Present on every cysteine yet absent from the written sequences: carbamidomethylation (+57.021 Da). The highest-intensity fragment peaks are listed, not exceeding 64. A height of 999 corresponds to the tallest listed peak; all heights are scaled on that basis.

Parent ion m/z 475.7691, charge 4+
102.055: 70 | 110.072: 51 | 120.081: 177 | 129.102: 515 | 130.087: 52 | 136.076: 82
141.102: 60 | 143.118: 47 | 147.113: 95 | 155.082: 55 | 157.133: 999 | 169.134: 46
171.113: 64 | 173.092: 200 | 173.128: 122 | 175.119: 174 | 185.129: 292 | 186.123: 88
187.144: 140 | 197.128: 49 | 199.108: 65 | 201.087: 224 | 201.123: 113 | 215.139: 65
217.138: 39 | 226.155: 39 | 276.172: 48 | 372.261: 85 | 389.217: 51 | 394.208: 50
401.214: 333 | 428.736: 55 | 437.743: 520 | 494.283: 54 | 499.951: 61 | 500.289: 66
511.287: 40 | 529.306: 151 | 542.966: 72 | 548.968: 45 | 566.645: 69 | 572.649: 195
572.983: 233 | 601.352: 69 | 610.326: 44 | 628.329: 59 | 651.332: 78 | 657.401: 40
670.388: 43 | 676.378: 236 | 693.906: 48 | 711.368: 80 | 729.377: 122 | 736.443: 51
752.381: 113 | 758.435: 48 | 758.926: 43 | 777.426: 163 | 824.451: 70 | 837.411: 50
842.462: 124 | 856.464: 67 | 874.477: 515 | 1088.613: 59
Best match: ALAEEGKITIPTFKPER (99%)
Modified residues: none
Molecular formula: C86H142N22O26
Calculated mass: 1899.0466 Da
Mass error: +0.4 ppm
Share of listed intensity explained: 68%
Bonds covered: 13 of 16
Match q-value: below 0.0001
Source protein: Titin (Ttn, A2ASS6)
Observed mass: 1899.047 Da
Peak annotations:
y1	175.12
y3	401.21
y4	529.31
y5	676.38
y6	777.43
y6^2+	389.22
y7	874.48
y7^2+	437.74
y8^2+	494.28
y9	1088.61
y10^2+	601.35
y12^2+	693.91
y13^2+	758.44
y14^3+	548.97
y15^3+	572.65
b2	185.13
y7-H2O	856.46
y7-H2O^2+	428.74
a2	157.13
internal-PT-CO	171.11
internal-AE-CO	173.09
internal-GK	186.12
internal-IT-CO	187.14
internal-IT-H2O	197.13
internal-PT	199.11
internal-AE	201.09
internal-IT	215.14
internal-KP	226.16
internal-FK	276.17
imm E	102.06
imm F	120.08
y15^3+ M+1	572.98

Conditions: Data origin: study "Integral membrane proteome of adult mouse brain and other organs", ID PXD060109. Species of origin: Mus musculus. The protein sample was treated with trypsin for digestion.